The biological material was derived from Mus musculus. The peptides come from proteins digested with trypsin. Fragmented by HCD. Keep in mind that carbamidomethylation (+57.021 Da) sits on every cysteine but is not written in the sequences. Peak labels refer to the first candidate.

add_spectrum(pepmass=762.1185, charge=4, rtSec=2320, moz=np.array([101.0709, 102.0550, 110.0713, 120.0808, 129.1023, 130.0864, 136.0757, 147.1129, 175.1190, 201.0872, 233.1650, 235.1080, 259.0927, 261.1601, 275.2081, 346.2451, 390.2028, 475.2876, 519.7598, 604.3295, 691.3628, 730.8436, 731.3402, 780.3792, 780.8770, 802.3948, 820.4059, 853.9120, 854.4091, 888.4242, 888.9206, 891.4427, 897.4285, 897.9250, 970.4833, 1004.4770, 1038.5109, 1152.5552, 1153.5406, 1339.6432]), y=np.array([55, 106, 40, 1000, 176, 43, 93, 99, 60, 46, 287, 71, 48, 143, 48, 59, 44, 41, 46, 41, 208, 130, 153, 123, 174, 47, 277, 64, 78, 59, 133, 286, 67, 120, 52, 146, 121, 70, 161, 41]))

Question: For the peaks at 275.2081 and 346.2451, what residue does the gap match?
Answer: The gap amounts to 71.0370; the matching residue is alanine (A) at residue mass 71.0371.

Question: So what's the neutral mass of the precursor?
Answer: (m/z − 1.00728) × 4 = 3044.445 Da.

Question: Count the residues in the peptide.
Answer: 26 residues in total.

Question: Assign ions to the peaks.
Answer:
m/z 101.0709: imm(Q)
m/z 102.0550: imm(E)
m/z 110.0713: imm(H)
m/z 120.0808: imm(F)
m/z 129.1023: y1-H2O
m/z 130.0864: y1-NH3
m/z 136.0757: imm(Y)
m/z 147.1129: y1
m/z 201.0872: int(EA)
m/z 233.1650: a2
m/z 235.1080: int(FS)
m/z 259.0927: int(EE)
m/z 261.1601: b2
m/z 275.2081: y2
m/z 346.2451: y3
m/z 390.2028: b3
m/z 475.2876: y4
m/z 519.7598: y9 2+
m/z 604.3295: y5
m/z 691.3628: y6
m/z 730.8436: b12 2+
m/z 731.3402: b12 2+ iso1
m/z 780.3792: b13 2+
m/z 780.8770: b13 2+ iso1
m/z 802.3948: y7-H2O
m/z 820.4059: y7
m/z 853.9120: b14 2+
m/z 854.4091: b14 2+ iso1
m/z 888.4242: b15-H2O 2+
m/z 888.9206: b15-NH3 2+
m/z 891.4427: y8
m/z 897.4285: b15 2+
m/z 897.9250: b15 2+ iso1
m/z 1004.4770: b17 2+
m/z 1038.5109: y9
m/z 1153.5406: y10
m/z 1339.6432: y12

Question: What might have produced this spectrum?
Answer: FLEEAKNHYQAEVFSVN(+0.98)FAESEEAKK
Reliability: 95%

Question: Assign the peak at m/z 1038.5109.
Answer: The peak at m/z 1038.5109 comes from y9, that is, the last 9 residues (FAESEEAKK), charge 1+.

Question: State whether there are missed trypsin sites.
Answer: Yes, 2: after K6 and K25.